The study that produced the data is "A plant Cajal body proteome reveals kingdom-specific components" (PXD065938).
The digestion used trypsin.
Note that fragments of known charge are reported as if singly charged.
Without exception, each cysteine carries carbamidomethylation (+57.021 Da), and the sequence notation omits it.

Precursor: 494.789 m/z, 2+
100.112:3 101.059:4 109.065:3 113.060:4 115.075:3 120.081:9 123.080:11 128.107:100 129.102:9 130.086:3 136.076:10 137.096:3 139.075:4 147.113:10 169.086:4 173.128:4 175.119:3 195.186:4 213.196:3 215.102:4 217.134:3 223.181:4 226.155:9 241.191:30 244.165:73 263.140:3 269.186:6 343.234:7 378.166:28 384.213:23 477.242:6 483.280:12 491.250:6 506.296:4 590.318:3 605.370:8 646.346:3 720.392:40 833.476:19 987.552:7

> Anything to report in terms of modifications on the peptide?
Yes. On the peptide: acetylation on the N-terminus.

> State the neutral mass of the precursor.
987.563 Da, the result of (m/z minus 1.00728) times 2.

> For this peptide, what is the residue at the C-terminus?
K = lysine.

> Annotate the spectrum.
128.107 → a1
129.102 → y1-H2O
130.086 → y1-NH3
136.076 → Imm-Y
147.113 → y1
215.102 → DV internal
226.155 → y2-H2O
241.191 → a2
244.165 → y2
263.140 → VY internal
269.186 → b2
343.234 → y3
378.166 → DVY internal
384.213 → b3
483.280 → b4
491.250 → LDVY internal
506.296 → y4
605.370 → y5
646.346 → b5
720.392 → y6
833.476 → y7

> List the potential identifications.
[+42.0106]-ILDVYVPK - 90%

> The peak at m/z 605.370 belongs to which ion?
That's y5 at m/z 605.370, in other words the last 5 residues (VYVPK), charge 1+.

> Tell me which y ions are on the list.
y1, y2, y3, y4, y5, y6 and y7.

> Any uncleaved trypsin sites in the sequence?
None.

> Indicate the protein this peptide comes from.
RNA-binding protein Musashi homolog 2 isoform X1 (LOC104234800, A0A1U7XAP8, Nicotiana sylvestris), residues 254 to 261 (shared; other genes: 1).